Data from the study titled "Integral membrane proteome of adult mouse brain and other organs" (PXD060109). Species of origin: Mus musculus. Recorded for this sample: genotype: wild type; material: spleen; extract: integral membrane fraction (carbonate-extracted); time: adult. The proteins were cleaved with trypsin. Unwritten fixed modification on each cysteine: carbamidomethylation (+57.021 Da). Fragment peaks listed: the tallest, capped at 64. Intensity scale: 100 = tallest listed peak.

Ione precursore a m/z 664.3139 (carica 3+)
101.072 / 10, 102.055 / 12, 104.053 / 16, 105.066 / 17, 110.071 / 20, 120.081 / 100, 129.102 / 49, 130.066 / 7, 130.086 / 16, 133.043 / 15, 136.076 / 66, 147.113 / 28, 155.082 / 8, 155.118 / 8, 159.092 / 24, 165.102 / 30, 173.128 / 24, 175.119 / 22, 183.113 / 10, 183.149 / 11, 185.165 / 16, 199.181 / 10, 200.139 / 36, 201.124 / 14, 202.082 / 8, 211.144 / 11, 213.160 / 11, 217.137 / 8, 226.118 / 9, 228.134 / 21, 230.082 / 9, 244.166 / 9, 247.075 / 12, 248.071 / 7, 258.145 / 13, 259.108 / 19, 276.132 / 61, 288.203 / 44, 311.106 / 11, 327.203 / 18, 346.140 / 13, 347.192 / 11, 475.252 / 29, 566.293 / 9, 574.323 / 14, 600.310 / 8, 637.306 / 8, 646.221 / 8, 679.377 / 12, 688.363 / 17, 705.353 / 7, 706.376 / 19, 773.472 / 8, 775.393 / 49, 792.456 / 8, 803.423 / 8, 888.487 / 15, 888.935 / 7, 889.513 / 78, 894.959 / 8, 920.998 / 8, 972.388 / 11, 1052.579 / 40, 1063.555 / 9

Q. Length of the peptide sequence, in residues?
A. The peptide is 18 residues long.

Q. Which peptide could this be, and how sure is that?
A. NLVYM[+15.9949]YGDMLSNVGAAEK
Confidence: 90%
Alternative assignments: NLVYMYGDM[+15.9949]LSNVGAAEK, 10%
The site of the modification is ambiguous.

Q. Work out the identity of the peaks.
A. 102.055: imm. E, 104.053: imm. M, 129.102: y1-H2O, 130.066: y2-NH3^2, 130.086: y1-NH3, 136.076: imm. Y, 147.113: y1, 200.139: a2, 228.134: b2, 258.145: y2-H2O, 327.203: b3, 347.192: y3, 475.252: y5, 574.323: y6, 637.306: b5, 688.363: y7, 775.393: y8, 888.487: y9

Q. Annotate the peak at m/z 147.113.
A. m/z 147.113 is labelled y1, which refers to the last residue (K), charge 1+.

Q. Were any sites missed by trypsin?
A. Missed sites: 0.